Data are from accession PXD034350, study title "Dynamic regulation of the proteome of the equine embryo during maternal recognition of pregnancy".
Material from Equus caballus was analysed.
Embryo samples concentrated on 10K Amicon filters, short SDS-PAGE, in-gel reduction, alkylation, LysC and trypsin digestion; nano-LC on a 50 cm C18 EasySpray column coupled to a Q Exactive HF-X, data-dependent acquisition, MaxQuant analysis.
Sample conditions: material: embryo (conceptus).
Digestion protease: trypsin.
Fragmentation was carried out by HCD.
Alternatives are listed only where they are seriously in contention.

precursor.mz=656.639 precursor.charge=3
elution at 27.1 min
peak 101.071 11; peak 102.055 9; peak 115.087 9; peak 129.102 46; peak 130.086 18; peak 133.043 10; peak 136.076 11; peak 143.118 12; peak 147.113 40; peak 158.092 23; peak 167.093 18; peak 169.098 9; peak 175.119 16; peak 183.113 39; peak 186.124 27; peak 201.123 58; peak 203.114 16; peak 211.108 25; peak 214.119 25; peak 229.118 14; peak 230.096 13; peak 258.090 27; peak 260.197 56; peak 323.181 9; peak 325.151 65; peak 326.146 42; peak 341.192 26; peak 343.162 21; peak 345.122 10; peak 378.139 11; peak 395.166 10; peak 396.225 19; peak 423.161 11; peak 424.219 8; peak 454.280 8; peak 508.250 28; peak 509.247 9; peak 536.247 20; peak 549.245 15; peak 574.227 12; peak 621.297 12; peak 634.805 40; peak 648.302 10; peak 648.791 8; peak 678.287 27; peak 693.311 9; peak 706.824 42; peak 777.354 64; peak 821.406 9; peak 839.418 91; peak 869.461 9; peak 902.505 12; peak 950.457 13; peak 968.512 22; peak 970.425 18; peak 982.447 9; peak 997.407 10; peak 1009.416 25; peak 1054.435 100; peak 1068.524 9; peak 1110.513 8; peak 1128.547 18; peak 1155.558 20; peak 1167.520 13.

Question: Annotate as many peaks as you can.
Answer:
147.113 → y1
341.192 → y2
454.280 → y3
839.418 → y6
1068.524 → y8
1155.558 → y9
706.824 → y11++
229.118 → b2
343.162 → b3
129.102 → y1-H2O
130.086 → y1-NH3
323.181 → y2-H2O
950.457 → y7-NH3
211.108 → b2-H2O
325.151 → b3-H2O
424.219 → b4-H2O
102.055 → a1
201.123 → a2
345.122 → internal PC[Carbamidomethyl]S
574.227 → internal PC[Carbamidomethyl]STQ
693.311 → internal PC[Carbamidomethyl]QLH[Carbamidomethyl]
101.071 → imm(Q)
133.043 → imm(C(cam))

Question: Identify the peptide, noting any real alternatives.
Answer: EVNVNPC[Carbamidomethyl]STQPC[Carbamidomethyl]QLH[Carbamidomethyl]K (0.90)

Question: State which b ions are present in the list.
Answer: b2 and b3.

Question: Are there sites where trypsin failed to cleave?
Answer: None were missed.

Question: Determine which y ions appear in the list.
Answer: y1, y2, y3, y6, y8, y9 and y11.